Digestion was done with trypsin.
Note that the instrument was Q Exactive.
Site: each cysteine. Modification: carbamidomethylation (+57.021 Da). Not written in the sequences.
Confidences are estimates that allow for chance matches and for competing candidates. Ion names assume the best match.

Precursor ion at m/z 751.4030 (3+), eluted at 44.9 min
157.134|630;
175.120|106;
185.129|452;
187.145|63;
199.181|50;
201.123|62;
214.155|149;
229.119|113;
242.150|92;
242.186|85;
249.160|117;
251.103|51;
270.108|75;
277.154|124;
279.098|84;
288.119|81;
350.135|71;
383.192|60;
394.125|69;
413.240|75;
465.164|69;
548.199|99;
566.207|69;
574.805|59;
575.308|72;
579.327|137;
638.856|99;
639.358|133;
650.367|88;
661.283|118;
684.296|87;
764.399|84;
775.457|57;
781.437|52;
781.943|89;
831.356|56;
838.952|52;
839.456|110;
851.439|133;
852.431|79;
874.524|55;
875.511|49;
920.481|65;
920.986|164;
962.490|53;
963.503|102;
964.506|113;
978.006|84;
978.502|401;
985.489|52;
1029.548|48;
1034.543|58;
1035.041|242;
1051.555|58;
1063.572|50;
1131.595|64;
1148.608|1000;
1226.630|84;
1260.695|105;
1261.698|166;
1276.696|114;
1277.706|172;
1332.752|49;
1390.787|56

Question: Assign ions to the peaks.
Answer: 157.13 is a2 | 175.12 is y1 | 185.13 is b2 | 201.12 is internal SL | 229.12 is internal ID | 242.19 is internal LK | 251.10 is internal DY-CO | 270.11 is internal DAT-H2O | 279.10 is internal DY | 288.12 is internal DAT | 350.14 is internal YDA | 394.13 is internal DYD | 413.24 is b4 | 465.16 is internal DYDA | 574.81 is y11^2 | 575.31 is y11^2 M+1 | 579.33 is y5 | 638.86 is y12^2 | 639.36 is y12^2 M+1 | 650.37 is y6 | 764.40 is y7 | 781.44 is y15^2 | 781.94 is y15^2 M+1 | 838.95 is y16^2 | 851.44 is y8 | 920.48 is y17^2 | 964.51 is y9 | 978.01 is y18^2 | 1034.54 is y19^2 | 1051.56 is y10 | 1131.60 is y11-NH3 | 1148.61 is y11 | 1276.70 is y12 | 1277.71 is y12 M+1

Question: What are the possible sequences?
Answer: ALIDYDATLKPSLSNAGFVTR
Confidence in the match: 99%

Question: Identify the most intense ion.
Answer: The identity of the m/z 1148.608 peak is y11: the last 11 residues (PSLSNAGFVTR), charge 1+.

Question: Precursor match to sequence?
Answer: m/z (calc) = 751.4022; error = +1.0 ppm.